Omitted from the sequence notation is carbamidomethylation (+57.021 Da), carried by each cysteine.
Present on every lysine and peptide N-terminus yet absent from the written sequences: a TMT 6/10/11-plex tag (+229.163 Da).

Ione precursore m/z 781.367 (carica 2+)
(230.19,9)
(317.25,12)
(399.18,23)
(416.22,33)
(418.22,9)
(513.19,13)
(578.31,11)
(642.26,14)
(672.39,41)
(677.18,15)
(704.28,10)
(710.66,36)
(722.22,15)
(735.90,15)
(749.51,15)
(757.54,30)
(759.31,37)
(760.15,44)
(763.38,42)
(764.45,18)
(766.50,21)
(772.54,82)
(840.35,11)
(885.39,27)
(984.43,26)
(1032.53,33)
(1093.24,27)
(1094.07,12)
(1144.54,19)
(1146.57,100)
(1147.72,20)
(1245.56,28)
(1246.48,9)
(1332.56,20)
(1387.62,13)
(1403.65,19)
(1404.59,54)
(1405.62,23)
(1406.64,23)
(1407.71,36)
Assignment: STCGSYFNPGSR - near certain, 99%
Formula: C63[13C]4H101N18[15N]O22S; Theoretical neutral mass: 1560.7194 Da; Matched intensity: 47%; Bonds covered: 8 of 11; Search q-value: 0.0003; Measured neutral mass: 1560.719 Da; Cleavage: one end was not made by the enzyme
Marked peaks: 317.25 [b1+], 399.18 [y4-NH3+], 416.22 [y4+], 418.22 [b2+], 513.19 [y5-NH3+], 578.31 [b3+], 704.28 [b5-H2O+], 722.22 [b5+], 772.54 [precursor-H2O++], 840.35 [y7+], 885.39 [b6+], 984.43 [y9+], 1032.53 [b7+], 1144.54 [y10+], 1146.57 [b8+], 1147.72 [b8+ isotope], 1245.56 [y11+], 1246.48 [y11+ isotope], 1387.62 [b11+]

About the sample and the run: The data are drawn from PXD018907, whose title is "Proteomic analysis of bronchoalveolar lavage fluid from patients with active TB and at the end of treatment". Derived from Homo sapiens. Sample details: material: bronchoalveolar lavage fluid supernatant; mixed groups: active TB pretreatment and end of treatment in one TMT set; extract: albumin and IgG depleted, C18 StageTip fractionated peptides; fraction: fraction 5. Protein cleavage by trypsin. Note that the data were acquired on Orbitrap Fusion Lumos with CID fragmentation. Low-resolution MS/MS; allow 0.5 m/z on fragment masses.